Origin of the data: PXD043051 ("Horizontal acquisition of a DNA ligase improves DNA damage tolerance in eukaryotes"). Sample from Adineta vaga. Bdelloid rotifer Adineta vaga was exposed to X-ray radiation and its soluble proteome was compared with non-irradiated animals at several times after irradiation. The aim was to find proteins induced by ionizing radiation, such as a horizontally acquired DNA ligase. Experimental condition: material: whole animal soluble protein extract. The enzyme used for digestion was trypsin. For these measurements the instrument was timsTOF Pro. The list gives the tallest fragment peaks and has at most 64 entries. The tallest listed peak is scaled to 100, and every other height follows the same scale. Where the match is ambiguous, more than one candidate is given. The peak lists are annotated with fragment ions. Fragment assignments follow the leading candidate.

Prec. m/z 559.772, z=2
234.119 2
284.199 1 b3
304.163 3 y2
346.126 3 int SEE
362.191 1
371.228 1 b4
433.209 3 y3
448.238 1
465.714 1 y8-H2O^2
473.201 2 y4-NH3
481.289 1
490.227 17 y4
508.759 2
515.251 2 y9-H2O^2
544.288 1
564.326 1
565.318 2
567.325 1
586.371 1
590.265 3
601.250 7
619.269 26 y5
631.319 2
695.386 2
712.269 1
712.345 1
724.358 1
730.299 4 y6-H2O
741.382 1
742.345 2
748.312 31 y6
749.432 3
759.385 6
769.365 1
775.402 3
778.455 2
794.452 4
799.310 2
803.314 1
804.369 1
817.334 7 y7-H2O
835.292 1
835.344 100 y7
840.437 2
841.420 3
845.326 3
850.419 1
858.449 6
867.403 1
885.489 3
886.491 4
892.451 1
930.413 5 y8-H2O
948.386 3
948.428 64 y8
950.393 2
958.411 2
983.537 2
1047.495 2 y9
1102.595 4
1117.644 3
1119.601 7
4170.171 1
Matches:
* AVLSEEGEER - almost certain
Modified residues: none
Formula: C45H75N13O20
Order not shown by the fragments: E9-R10
Apparently also in the isolation window: NFVQSHLM(+15.99)K (2+), giving y4 544.288, y5 631.319, y6 759.385, y7 858.449